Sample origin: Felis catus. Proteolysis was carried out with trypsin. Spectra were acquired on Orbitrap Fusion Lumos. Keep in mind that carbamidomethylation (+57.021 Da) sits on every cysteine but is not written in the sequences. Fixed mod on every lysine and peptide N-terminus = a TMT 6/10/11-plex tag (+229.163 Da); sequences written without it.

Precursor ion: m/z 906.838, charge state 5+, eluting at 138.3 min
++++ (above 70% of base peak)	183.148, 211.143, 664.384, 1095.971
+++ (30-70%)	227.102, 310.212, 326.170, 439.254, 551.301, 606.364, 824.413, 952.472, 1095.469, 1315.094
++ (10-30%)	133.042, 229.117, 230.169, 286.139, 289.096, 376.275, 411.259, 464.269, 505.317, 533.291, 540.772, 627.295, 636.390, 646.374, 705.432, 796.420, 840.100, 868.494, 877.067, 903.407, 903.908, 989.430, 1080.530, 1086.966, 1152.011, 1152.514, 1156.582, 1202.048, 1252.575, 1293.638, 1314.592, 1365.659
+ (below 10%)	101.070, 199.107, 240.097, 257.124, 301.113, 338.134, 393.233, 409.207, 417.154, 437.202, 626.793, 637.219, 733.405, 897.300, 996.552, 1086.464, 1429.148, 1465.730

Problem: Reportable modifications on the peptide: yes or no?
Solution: Yes, this peptide has deamidation on N8.

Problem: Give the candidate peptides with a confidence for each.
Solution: YASICQQN[Deamidated]GLVPIVEPEVLPDGDHDMEHCQYVTEK
Conf.: highly likely

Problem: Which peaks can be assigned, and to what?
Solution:
101.070,imm. Q
133.042,imm. C(cam)
183.148,internal PI-CO
199.107,internal EP-CO
211.143,internal PI
227.102,internal EP
229.117,internal VE
230.169,cleaved tag
257.124,internal QQ
286.139,internal N[Deamidated]GL
289.096,internal CQ
301.113,internal QN[Deamidated]G
310.212,internal LVP
326.170,internal VEP
376.275,y1+
393.233,b1+
417.154,internal CQQ
439.254,internal PIVE
464.269,b2+
505.317,y2+
533.291,b3-H2O+
551.301,b3+
606.364,y3+
636.390,a4+
637.219,internal PDGDHD
646.374,b4-H2O+
664.384,b4+
705.432,y4+
796.420,a5+
824.413,b5+
868.494,y5+
903.407,y12++
903.908,y12++ isotope
952.472,b6+
989.430,y14++
996.552,y6+
1080.530,b7+
1086.464,y16-H2O++
1086.966,y16-NH3++
1095.469,y16++
1095.971,y16++ isotope
1152.011,y17++
1152.514,y17++ isotope
1156.582,y7+
1252.575,b9+
1293.638,y8+
1314.592,y20++
1315.094,y20++ isotope
1365.659,b10+

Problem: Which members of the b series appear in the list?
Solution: b1, b2, b3, b4, b5, b6, b7, b9 and b10.

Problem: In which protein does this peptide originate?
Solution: Fructose-bisphosphate aldolase (ALDOB, A0ABI7WN22), residues 202 to 236.

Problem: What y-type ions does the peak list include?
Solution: y1, y2, y3, y4, y5, y6, y7, y8, y12, y14, y16, y17 and y20.

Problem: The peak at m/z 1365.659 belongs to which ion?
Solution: The ion at m/z 1365.659 is b10+, corresponding to the first 10 residues (YASICQQNGL), charge 1+.